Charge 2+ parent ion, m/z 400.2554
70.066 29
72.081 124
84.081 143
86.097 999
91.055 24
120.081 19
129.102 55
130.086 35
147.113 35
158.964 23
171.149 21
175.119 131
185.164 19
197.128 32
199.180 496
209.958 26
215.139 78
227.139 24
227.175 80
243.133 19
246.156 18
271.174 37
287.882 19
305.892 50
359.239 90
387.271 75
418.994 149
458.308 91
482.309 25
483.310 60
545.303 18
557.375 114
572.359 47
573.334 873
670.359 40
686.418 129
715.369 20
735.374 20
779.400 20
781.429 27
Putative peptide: LIGEVIR [strong, 95%]
Modifications: none; Molecular formula: C36H66N10O10; Precursor error: -0.1 ppm; Explained intensity: 68%; Bonds covered: 4 of 6; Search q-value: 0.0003; Protein's organism: Nitrososphaera viennensis
Fragment ions: 175.119 y1, 387.271 y3, 573.334 y5, 686.418 y6, 227.175 b2, 271.174 y2-NH3, 199.180 a2, 72.081 imm(V), 86.097 imm(L/I)

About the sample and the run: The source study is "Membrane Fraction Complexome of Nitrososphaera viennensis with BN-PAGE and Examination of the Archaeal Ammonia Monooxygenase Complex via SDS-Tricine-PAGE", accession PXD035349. The biological material was derived from Nitrososphaera viennensis EN76. Sample details: strain: EN76; material: membrane fraction; medium: freshwater medium with ammonium chloride and pyruvate; setting: continuous bioreactor culture; extract: n-dodecyl-beta-D-maltoside solubilised membrane proteins, gel bands. The protein sample was treated with trypsin for digestion. Instrument = Q Exactive HF. These are deconvoluted peaks, so an ion of higher charge, the precursor included, can appear at its 1+ m/z.